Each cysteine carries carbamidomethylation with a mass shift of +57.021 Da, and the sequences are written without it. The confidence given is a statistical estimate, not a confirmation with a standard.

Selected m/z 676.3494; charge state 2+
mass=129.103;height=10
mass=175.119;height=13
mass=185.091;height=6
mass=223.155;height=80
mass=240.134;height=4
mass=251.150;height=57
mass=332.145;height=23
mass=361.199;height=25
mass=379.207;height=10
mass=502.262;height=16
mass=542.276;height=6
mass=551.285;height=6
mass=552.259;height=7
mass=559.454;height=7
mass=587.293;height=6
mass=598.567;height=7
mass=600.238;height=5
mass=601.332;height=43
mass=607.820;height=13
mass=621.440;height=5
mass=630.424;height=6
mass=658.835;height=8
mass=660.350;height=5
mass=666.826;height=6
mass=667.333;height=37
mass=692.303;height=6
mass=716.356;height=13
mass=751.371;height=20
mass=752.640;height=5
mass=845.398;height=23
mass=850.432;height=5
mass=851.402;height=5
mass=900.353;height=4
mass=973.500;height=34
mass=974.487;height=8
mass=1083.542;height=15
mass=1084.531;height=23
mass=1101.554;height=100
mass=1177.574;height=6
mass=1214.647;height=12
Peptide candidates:
1. HIQKEDVPSE(me)R, 85%
Calculated monoisotopic mass: 1350.6892 Da | Organism: Bos taurus | Neutral mass: 1350.684 Da | Residues whose order the peaks leave open: P8-E10
Matched peaks:
175.119: y1
502.262: y4
601.332: y5
716.356: y6
845.398: y7
973.500: y8
1101.554: y9
551.285: y9++
1214.647: y10
607.820: y10++
251.150: b2
379.207: b3
751.371: b6
850.432: b7
1177.574: b10
1083.542: y9-H2O
1084.531: y9-NH3
542.276: y9-H2O++
361.199: b3-H2O
223.155: a2
185.091: PS internal

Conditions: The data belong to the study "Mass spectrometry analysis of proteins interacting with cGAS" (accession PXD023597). Sample origin: Homo sapiens. Sample details: strain: HEK293A; material: cell lysate immunoprecipitate; extract: S-protein agarose pull-down, SDS-PAGE gel slices, trypsin digest. Protein digestion was performed with trypsin. The instrument was LTQ Orbitrap Elite, and the fragmentation method was HCD.